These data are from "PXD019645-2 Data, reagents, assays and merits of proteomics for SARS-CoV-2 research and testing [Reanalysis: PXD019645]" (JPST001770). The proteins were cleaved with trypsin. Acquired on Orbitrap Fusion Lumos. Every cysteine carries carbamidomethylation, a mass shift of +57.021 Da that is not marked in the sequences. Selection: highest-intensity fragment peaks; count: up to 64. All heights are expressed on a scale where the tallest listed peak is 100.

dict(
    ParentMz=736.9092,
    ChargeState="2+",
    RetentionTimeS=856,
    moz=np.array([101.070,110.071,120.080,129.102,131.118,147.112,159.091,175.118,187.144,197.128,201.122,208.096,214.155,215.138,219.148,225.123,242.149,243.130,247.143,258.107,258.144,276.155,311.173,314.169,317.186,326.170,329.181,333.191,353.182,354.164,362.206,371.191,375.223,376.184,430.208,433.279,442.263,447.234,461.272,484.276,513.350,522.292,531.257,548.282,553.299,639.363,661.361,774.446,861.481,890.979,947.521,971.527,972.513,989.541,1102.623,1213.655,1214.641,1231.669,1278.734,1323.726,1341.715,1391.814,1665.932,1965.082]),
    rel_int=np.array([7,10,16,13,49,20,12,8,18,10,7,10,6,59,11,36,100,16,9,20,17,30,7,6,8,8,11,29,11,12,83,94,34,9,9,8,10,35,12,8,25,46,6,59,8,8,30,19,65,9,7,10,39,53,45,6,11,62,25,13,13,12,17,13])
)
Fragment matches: 101.070 = Imm-Q | 129.102 = y1-H2O | 147.112 = y1 | 159.091 = Imm-W | 187.144 = internal LT-CO | 197.128 = internal LT-H2O | 201.122 = internal SL | 214.155 = a2 | 215.138 = internal LT | 225.123 = b2-NH3 | 242.149 = b2 | 258.107 = internal QE | 311.173 = internal IQS-H2O | 329.181 = internal IQS | 333.191 = y2 | 353.182 = b3-H2O | 354.164 = b3-NH3 | 371.191 = b3 | 430.208 = y3-NH3 | 442.263 = internal IQSL | 447.234 = y3 | 484.276 = b4 | 531.257 = y4-NH3 | 548.282 = y4 | 661.361 = y5 | 774.446 = y6 | 861.481 = y7 | 971.527 = y8-H2O | 972.513 = y8-NH3 | 989.541 = y8 | 1102.623 = y9 | 1213.655 = y10-H2O | 1214.641 = y10-NH3 | 1231.669 = y10 | 1341.715 = y11-H2O
Leading candidate: LQEIQSLLTNWK (prob. 0.99)
Monoisotopic mass: 1471.8035 Da
Matched intensity: 64%
Backbone bonds with an ion: 10 of 11
Stretches of unproven order: L1-Q2